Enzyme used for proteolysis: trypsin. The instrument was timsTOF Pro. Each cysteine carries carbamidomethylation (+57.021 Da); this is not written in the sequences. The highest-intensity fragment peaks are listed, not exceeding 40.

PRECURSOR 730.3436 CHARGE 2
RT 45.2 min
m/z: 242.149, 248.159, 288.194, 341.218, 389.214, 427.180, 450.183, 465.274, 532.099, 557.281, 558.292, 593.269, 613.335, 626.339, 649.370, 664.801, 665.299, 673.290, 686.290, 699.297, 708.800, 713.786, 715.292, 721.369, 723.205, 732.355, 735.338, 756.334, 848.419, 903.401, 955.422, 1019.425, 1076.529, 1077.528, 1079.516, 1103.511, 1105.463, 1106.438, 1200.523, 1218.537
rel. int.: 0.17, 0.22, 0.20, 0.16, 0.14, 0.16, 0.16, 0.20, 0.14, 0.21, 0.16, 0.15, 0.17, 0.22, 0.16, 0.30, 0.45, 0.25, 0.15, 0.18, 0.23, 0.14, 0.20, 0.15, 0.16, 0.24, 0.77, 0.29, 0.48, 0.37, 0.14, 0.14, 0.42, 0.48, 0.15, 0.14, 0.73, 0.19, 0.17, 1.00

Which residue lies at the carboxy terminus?
K (lysine).

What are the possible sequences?
LQLSDFYTEDTK
Probability: 99%

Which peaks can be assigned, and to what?
  242.149 b2
  248.159 y2
  557.281 b5
  593.269 y5
  664.801 y11-H2O^2
  665.299 y11-NH3^2
  756.334 y6
  903.401 y7
  1079.516 b9-H2O
  1105.463 y9
  1200.523 y10-H2O
  1218.537 y10